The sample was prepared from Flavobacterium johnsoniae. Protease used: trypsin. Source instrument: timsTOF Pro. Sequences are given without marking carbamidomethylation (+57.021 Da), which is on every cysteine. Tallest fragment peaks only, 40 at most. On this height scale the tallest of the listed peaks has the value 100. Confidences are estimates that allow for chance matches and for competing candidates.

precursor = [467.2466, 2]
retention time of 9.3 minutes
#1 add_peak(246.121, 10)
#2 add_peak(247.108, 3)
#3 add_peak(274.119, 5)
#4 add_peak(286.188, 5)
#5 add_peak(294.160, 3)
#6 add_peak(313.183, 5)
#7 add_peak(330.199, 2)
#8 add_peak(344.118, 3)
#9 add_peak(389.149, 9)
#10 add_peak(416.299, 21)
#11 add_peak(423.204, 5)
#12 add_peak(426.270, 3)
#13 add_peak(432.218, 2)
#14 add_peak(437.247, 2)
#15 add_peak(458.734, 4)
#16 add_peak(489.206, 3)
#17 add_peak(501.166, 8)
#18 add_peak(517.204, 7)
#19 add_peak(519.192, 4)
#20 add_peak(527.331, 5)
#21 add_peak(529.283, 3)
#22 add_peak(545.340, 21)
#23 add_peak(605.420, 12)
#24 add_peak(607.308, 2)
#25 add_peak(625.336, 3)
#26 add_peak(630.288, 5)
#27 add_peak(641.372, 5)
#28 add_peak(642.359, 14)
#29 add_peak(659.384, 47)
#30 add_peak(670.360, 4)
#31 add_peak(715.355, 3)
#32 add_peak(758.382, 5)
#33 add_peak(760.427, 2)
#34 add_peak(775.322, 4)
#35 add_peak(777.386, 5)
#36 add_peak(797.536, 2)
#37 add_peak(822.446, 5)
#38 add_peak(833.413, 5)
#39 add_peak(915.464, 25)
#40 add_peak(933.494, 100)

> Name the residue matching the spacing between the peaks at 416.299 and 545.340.
The observed gap, 129.041, agrees with the residue mass of glutamate (E), 129.043.

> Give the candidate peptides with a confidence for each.
[-17.0265]-QYNEIKR - high, 98%

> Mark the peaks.
247.108 [a2], 286.188 [y2-NH3], 330.199 [y5++], 389.149 [b3], 416.299 [y3], 458.734 [p-NH3++], 501.166 [b4-NH3], 527.331 [y4-H2O], 545.340 [y4], 641.372 [y5-H2O], 642.359 [y5-NH3], 659.384 [y5], 822.446 [y6]